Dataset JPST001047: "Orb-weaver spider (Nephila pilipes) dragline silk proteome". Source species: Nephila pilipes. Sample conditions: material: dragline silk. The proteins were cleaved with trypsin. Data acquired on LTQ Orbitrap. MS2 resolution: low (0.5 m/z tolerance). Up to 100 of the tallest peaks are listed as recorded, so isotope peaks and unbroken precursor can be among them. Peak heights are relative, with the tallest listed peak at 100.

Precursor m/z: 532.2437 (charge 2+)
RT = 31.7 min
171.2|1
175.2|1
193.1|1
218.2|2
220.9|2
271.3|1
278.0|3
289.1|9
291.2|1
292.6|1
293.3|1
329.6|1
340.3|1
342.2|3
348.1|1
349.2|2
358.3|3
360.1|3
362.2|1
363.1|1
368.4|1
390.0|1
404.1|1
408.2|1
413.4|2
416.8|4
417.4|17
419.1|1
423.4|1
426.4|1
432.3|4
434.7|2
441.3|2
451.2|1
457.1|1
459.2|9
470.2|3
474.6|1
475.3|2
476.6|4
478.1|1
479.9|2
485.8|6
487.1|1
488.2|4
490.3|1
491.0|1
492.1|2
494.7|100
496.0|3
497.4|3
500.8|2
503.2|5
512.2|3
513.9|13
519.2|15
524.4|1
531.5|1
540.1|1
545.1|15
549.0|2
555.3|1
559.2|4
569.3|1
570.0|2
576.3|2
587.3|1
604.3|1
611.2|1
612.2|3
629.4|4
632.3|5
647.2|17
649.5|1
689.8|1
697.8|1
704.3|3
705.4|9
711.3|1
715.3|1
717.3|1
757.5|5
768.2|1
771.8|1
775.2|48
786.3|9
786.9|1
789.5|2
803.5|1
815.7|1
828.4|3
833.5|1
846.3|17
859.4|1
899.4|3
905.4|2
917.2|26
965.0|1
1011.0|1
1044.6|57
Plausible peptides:
1. GYGPGSGAGAAAAG, very strong
PTMs: none | Chemical formula: C44H66N14O17 | Calculated mass: 1062.4730 Da | Mass error: -0.2 ppm | Intensity explained: 42% | Cleavages seen: 10 of 13 | Termini: one end was not made by the enzyme | Residues the ladder does not order: G1-Y2, P4-G5, A13-G14
Annotated peaks:
218.2 → y3
220.9 → b2
278.0 → b3
289.1 → y4
342.2 → y5-18
360.1 → y5
417.4 → y6
432.3 → b5
470.2 → y7-18
488.2 → y7
519.2 → b6
545.1 → y8
576.3 → b7
629.4 → b8-18
632.3 → y9
647.2 → b8
704.3 → b9
775.2 → b10
786.3 → y11
828.4 → b11-18
846.3 → b11
899.4 → b12-18
917.2 → b12